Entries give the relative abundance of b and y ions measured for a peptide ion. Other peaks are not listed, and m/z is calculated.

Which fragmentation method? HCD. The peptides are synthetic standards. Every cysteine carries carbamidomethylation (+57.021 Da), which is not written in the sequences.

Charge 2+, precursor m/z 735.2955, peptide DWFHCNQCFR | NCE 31
175.119 11 y1
302.114 37 b2
322.187 3 y2
482.218 9 y3
511.208 80 y7++
584.742 40 y8++
586.241 8 b4
610.277 7 y4
677.782 18 y9++
724.320 28 y5
746.271 2 b5
860.314 3 b6
884.350 100 y6
1021.409 63 y7
1168.478 22 y8

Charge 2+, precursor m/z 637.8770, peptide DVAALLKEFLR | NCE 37
175.119 40 y1
215.103 62 b2
286.140 100 b3
288.203 6 y2
346.708 4 y5++
357.177 55 b4
403.250 9 y6++
435.271 19 y3
459.792 11 y7++
470.261 10 b5
495.311 18 y8++
530.829 27 y9++
564.314 32 y4
580.364 7 y10++
692.409 69 y5
805.493 89 y6
918.577 59 y7
989.614 48 y8
1060.651 41 y9

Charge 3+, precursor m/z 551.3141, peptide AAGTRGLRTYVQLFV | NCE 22
118.086 11 y1
265.155 14 y2
378.239 1 y3
573.823 3 b11++
637.852 30 b12++
694.394 100 b13++
755.430 1 y13++
767.928 53 b14++
768.429 39 y6

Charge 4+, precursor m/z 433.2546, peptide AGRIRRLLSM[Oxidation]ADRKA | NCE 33
129.066 5 b2
187.629 70 y3++
218.150 29 y2
237.489 26 b6+++
245.143 7 y4++
275.184 11 b7+++
280.661 17 y5++
285.167 6 b3
312.879 8 b8+++
341.889 50 b9+++
355.730 8 b6++
374.251 49 y3
390.901 21 b10+++
452.922 45 b12+++
454.237 7 y8++
468.814 8 b8++
489.278 72 y4
504.956 8 b13+++
553.658 21 y14+++
560.315 100 y5
794.383 7 y7